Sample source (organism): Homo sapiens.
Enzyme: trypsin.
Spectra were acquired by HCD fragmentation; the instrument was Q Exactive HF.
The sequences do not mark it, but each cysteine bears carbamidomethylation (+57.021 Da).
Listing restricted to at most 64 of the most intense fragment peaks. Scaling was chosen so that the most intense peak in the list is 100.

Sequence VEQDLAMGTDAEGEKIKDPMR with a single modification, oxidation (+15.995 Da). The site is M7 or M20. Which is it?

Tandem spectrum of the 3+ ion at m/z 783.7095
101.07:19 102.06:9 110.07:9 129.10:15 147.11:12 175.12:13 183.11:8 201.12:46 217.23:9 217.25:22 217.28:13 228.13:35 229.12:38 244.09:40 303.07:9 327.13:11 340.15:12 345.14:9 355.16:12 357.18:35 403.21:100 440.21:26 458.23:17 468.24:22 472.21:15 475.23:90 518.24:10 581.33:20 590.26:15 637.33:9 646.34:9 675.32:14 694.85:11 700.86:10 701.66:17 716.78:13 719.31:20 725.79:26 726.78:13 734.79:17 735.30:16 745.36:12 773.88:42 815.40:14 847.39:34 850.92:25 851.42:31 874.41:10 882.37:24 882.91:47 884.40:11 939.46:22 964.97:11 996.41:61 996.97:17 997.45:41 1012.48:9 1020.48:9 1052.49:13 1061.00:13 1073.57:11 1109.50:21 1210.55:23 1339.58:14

y(3)+ at 403.21, y(13)++ at 745.36 and y(14)++ at 773.88: consistent with M7, not with M20. The peptide is VEQDLAM(ox)GTDAEGEKIKDPMR, with the modification on M7.

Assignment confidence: 0.99
Peak identities: 101.07 imm(Q), 102.06 imm(E), 175.12 y(1)+, 201.12 a(2)+, 229.12 b(2)+, 340.15 b(3)-NH3+, 345.14 GTDA internal, 357.18 b(3)+, 403.21 y(3)+, 472.21 b(4)+, 518.24 y(4)+, 637.33 y(11)++, 646.34 y(5)+, 694.85 y(12)++, 745.36 y(13)++, 773.88 y(14)++, 815.40 y(15)-CH4SO++, 847.39 y(15)++, 850.92 y(16)-CH4SO++, 851.42 y(16)-CH4SO++ iso1, 882.91 y(16)++, 939.46 y(17)++, 964.97 y(18)-CH4SO++, 996.97 y(18)++, 1052.49 y(19)-NH3++, 1061.00 y(19)++, 1073.57 y(9)+